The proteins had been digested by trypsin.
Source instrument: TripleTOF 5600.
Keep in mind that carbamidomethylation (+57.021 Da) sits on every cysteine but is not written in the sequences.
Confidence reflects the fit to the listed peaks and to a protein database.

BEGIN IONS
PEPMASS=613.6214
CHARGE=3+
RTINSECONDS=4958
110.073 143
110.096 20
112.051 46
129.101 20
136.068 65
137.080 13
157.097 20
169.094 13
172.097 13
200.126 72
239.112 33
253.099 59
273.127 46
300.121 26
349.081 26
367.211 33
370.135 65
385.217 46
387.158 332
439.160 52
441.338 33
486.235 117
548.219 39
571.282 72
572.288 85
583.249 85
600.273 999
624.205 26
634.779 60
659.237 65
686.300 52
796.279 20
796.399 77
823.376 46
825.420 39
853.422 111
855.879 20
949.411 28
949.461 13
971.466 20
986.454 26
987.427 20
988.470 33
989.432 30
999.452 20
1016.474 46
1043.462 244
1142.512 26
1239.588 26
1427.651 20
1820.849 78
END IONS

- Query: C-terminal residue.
  K, lysine.

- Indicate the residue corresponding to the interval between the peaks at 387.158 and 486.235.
  Peak-to-peak difference 99.077; matches valine (V), residue mass 99.068.

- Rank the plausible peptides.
  RDDVNPVGYHDGEHTK
How sure: 99%
Alternative assignments: -

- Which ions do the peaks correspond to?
  imm. H = 110.073 | y1-H2O = 129.101 | int. VG = 157.097 | int. HT = 239.112 | y3-H2O = 367.211 | b3-NH3 = 370.135 | y3 = 385.217 | b3 = 387.158 | b4 = 486.235 | y5 = 571.282 | b5-NH3 = 583.249 | b5 = 600.273 | b11++ = 634.779 | y6 = 686.300 | b7 = 796.399 | y7 = 823.376 | a8 = 825.420 | b8 = 853.422 | b9-NH3 = 999.452 | b9 = 1016.474 | y9 = 1043.462 | y10 = 1142.512 | y11 = 1239.588

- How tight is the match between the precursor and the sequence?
  With a calculated m/z of 613.6187, the error comes to +4.4 ppm.